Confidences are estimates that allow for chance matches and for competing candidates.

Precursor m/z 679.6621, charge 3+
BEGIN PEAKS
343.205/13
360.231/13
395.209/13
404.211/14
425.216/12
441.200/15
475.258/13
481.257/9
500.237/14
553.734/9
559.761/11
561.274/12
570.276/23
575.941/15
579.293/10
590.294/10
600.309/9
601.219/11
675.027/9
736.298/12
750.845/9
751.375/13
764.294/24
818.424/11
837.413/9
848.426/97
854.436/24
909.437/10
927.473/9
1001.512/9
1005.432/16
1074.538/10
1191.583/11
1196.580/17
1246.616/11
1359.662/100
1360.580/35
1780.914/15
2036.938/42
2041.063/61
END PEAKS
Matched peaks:
| m/z | ion |
|---|---|
| 360.231 | y3 +GKR |
| 475.258 | y4 +D |
| 751.375 | y6 +EF |
| 848.426 | y7 +P |
| 481.257 | y8++ +L |
| 441.200 | b4 |
| 764.294 | b6 +YC[+57.0215] |
| 1005.432 | b8 +IQ |
| 343.205 | y3-NH3 |
| 736.298 | a6 |
Assignment: PVDEYC[+57.0215]IQALPEFDGKR
Reliability: confident
Could also be: nothing close
Modified residues: carbamidomethylation on C6 | Calculated monoisotopic mass: 2035.9673 Da | Precursor mass error: -1.4 ppm | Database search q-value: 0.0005 | Protein: Endoplasmin (HSP90B1, P14625) | Protein positions: 571-587 | Observed mass: 2035.964 Da | Termini: one end was not made by the enzyme

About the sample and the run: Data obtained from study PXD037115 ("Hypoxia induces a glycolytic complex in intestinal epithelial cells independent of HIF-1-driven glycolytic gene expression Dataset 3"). Taxonomy: Homo sapiens. Experimental condition: strain: Caco-2; material: cells. Peptides were generated by digestion with trypsin. The experiment used Q Exactive as its mass spectrometer. Note that fragments of known charge are reported as if singly charged.